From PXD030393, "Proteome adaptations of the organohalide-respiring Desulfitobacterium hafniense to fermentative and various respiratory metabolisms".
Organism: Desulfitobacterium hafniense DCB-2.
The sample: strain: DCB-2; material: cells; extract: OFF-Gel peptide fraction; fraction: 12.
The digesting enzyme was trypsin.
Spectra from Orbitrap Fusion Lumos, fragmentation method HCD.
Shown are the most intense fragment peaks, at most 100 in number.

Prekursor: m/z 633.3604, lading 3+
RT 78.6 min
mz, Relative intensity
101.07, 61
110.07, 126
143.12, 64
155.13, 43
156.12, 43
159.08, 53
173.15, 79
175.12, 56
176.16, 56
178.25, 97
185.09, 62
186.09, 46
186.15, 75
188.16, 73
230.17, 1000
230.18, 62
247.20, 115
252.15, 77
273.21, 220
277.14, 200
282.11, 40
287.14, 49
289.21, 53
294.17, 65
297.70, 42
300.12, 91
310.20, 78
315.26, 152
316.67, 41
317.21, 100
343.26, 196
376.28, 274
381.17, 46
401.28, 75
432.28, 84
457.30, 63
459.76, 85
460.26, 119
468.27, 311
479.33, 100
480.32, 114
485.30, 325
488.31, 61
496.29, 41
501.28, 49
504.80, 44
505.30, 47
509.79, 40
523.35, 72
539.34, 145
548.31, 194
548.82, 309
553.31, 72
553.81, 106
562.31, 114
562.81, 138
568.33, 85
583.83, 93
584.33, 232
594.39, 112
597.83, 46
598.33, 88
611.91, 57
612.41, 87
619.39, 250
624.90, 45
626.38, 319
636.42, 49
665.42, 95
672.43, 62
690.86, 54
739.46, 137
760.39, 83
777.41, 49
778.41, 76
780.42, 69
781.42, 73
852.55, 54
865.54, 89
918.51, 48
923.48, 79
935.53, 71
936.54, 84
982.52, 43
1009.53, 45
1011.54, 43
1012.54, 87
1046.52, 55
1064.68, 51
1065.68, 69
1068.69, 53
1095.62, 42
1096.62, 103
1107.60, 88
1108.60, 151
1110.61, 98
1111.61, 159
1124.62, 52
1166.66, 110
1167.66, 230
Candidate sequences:
1) [TMT6plex]-SPAM[Oxidation]QTGQLISYK[TMT6plex] | 0.99
Modifications: a TMT 6/10/11-plex tag on the N-terminus, oxidation on M4 and a TMT 6/10/11-plex tag on K13; Monoisotopic mass: 1897.0385 Da; Error: +11.0 ppm; Intensity explained: 26%; Organism: Desulfitobacterium hafniense; Observed mass: 1897.059 Da; Residues whose order the peaks leave open: P2-A3, M4-Q5, T6-Q8
Peaks accounted for: Q immonium (101.07); tag ion (230.17); a1 (289.21); b1 (317.21); y1 (376.28); a3 (457.30); b3 (485.30); y2 (539.34); b4-CH4SO (568.33); y3 (626.38); y4 (739.46); b5 (760.39); y5 (852.55); b8-CH4SO (982.52); b8 (1046.52)